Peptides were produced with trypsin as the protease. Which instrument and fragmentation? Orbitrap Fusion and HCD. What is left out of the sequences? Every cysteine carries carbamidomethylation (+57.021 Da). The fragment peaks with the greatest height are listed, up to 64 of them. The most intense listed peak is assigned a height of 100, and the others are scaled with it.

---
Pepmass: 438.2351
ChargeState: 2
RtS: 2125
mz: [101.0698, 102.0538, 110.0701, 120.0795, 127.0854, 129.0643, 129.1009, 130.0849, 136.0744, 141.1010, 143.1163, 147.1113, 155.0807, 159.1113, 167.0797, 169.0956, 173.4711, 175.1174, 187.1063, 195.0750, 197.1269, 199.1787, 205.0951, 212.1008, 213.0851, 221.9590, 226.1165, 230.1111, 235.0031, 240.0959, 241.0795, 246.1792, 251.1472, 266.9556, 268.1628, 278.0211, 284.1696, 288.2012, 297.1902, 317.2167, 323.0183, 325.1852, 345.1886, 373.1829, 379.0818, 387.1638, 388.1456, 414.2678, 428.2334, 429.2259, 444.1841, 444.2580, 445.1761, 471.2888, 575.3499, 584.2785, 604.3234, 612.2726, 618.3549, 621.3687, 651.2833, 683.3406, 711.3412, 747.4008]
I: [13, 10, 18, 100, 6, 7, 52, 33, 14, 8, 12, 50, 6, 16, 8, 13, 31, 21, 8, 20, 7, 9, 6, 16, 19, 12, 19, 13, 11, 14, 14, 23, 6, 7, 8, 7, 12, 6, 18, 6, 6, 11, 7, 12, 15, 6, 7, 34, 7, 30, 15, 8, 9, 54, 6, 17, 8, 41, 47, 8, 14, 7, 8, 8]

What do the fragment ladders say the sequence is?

The precursor m/z of 438.2351 at charge 2+ translates to a neutral mass of 874.456 Da.

The y series is read from the C-terminus and starts from water plus a proton (19.018):
y1 147.1113: +128.0935 = K
y2 246.1792: +99.0679 = V
y3 317.2167: +71.0375 = A
y4 414.2678: +97.0511 = P
y5 471.2888: +57.0210 = G
y6 618.3549: +147.0661 = F
y7 747.4008: +129.0459 = E
From the end of the y ladder to the whole peptide (MH+): 128.06 = Q

matched_peptide = QEFGPAVK; calculated_mass = 874.455 Da.

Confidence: 99%
What each peak is: 101.0698: a1, 102.0538: imm E, 120.0795: imm F, 127.0854: internal GP-CO, 129.1009: y1-H2O, 130.0849: y1-NH3, 141.1010: internal PA-CO, 147.1113: y1, 155.0807: internal GP, 169.0956: internal PA, 205.0951: internal FG, 226.1165: internal GPA, 230.1111: a2, 240.0959: b2-H2O, 241.0795: b2-NH3, 246.1792: y2, 268.1628: internal PAV, 317.2167: y3, 325.1852: internal GPAV, 373.1829: internal FGPA, 387.1638: b3-H2O, 388.1456: b3-NH3, 414.2678: y4, 429.2259: precursor-H2O^2, 444.1841: b4-H2O, 471.2888: y5, 612.2726: b6-H2O, 618.3549: y6, 711.3412: b7-H2O, 747.4008: y7